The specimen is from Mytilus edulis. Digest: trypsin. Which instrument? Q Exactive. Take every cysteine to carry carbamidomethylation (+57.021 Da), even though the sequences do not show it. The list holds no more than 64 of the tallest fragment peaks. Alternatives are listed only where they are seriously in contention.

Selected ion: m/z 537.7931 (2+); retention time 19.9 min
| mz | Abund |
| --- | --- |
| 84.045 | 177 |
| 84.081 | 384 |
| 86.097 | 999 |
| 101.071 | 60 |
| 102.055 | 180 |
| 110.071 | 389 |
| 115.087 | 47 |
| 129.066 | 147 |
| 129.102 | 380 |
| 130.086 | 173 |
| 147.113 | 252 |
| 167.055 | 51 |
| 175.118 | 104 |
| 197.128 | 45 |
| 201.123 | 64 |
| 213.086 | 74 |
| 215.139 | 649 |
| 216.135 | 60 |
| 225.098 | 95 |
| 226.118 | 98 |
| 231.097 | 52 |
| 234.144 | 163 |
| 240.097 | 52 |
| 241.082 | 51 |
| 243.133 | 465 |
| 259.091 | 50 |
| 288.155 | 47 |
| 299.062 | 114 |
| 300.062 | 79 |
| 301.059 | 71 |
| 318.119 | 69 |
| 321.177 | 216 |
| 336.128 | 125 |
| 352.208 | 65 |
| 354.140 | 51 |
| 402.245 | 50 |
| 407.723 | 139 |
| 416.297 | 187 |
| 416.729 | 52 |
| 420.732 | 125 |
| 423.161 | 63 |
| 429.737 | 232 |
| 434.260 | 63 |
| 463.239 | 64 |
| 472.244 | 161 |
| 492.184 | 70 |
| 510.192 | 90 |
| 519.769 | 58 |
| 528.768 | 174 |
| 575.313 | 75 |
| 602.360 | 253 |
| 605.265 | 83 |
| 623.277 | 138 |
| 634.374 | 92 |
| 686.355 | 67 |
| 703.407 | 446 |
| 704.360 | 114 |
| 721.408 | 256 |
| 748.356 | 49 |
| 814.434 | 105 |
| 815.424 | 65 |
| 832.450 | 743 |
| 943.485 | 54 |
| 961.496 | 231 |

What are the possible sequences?
LEETGEIRK (confidence 0.99)

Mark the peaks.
{"147.113": "y1", "416.297": "y3", "602.360": "y5", "703.407": "y6", "352.208": "y6^2+", "832.450": "y7", "416.729": "y7^2+", "961.496": "y8", "243.133": "b2", "129.102": "y1-18", "130.086": "y1-17", "814.434": "y7-18", "815.424": "y7-17", "407.723": "y7-18^2+", "943.485": "y8-18", "472.244": "y8-18^2+", "215.139": "a2", "213.086": "int(ET-18)", "231.097": "int(ET)", "241.082": "int(EE-18)", "259.091": "int(EE)", "84.045": "immonium E-18", "84.081": "immonium K-17", "86.097": "immonium L/I", "102.055": "immonium E"}
Probable co-eluting peptide: ESHSSLLSSK/2 at m/z 537.77, with y2 234.144, y3 321.177, b3 354.140, y4 434.260, y6 634.374, y7 721.408